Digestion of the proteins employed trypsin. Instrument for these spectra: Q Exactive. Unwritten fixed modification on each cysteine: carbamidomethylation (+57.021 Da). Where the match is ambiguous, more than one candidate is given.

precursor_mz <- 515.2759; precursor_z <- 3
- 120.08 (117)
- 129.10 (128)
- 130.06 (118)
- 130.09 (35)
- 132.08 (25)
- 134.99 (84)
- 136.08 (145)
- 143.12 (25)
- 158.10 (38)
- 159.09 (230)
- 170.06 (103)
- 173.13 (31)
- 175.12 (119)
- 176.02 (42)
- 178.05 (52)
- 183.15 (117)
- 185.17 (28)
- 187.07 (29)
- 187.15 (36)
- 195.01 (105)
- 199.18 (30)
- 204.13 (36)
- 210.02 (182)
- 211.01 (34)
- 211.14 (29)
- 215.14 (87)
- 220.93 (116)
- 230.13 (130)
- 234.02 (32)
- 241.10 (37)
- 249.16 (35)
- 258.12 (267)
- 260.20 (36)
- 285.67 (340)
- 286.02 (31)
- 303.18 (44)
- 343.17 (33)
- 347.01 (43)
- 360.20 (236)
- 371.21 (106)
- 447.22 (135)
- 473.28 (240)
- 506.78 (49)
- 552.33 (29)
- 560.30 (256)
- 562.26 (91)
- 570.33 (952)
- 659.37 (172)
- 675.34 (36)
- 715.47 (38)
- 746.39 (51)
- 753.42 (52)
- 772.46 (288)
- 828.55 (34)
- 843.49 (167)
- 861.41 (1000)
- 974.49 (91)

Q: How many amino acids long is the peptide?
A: A total of 13 residues.

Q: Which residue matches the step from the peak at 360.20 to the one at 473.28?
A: With a residue mass of 113.08, leucine or isoleucine (L/I) matches the gap of 113.08.

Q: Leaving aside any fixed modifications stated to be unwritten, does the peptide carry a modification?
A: Modifications to report: none.

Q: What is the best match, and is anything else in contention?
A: FREEIADIPIANR [high]

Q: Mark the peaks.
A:
120.08  imm. F
175.12  y1
183.15  internal IP-CO
187.07  internal AD
211.14  internal IP
285.67  y5++
343.17  y3-NH3
360.20  y3
371.21  y10+++
473.28  y4
562.26  b4
570.33  y5
675.34  b5
746.39  b6
861.41  b7
974.49  b8